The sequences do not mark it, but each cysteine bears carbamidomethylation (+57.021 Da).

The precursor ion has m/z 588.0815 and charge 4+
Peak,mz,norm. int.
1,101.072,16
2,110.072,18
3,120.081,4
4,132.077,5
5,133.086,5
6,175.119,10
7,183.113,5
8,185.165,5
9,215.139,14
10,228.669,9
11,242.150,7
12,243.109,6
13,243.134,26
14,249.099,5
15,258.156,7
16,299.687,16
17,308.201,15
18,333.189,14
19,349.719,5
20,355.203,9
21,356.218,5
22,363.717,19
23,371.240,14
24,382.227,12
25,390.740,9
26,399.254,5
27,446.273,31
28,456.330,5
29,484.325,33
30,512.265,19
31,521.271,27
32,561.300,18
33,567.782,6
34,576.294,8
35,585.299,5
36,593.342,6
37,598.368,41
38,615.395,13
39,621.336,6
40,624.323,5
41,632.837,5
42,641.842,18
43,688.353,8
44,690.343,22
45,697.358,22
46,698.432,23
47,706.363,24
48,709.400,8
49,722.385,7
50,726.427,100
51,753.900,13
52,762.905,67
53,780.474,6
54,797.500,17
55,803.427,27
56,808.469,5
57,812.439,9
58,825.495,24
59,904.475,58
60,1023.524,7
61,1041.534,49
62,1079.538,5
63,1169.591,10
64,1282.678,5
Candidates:
- TRLINQVLELQHTLEDLSAR | 0.99
PTMs: none
Calculated mass: 2348.2812 Da
Mass error: +6.7 ppm
Bonds covered: 17 of 19
Protein match: Short coiled-coil protein (SCOC, Q9UIL1)
Position in protein: 98-117
Species: Homo sapiens
Precursor neutral mass: 2348.297 Da
Fragment annotation:
m/z 175.119: y1
m/z 333.189: y3
m/z 446.273: y4
m/z 561.300: y5
m/z 690.343: y6
m/z 803.427: y7
m/z 904.475: y8
m/z 1041.534: y9
m/z 521.271: y9^2
m/z 1169.591: y10
m/z 585.299: y10^2
m/z 1282.678: y11
m/z 641.842: y11^2
m/z 706.363: y12^2
m/z 762.905: y13^2
m/z 812.439: y14^2
m/z 258.156: b2
m/z 371.240: b3
m/z 484.325: b4
m/z 598.368: b5
m/z 299.687: b5^2
m/z 726.427: b6
m/z 363.717: b6^2
m/z 825.495: b7
m/z 1023.524: y9-H2O
m/z 512.265: y9-H2O^2
m/z 576.294: y10-H2O^2
m/z 632.837: y11-H2O^2
m/z 697.358: y12-H2O^2
m/z 753.900: y13-H2O^2
m/z 709.400: b6-NH3
m/z 355.203: b6-NH3^2
m/z 808.469: b7-NH3
m/z 456.330: a4
m/z 698.432: a6
m/z 797.500: a7
m/z 215.139: int TL
m/z 242.150: int LQ
m/z 243.109: int NQ
m/z 243.134: int LE
m/z 356.218: int LEL
m/z 101.072: imm Q
m/z 110.072: imm H

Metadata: Sample species: Homo sapiens. Sample conditions: strain: HEK293; material: cells; fraction: 09. Digestion protease: trypsin. Note that fragmentation was by HCD.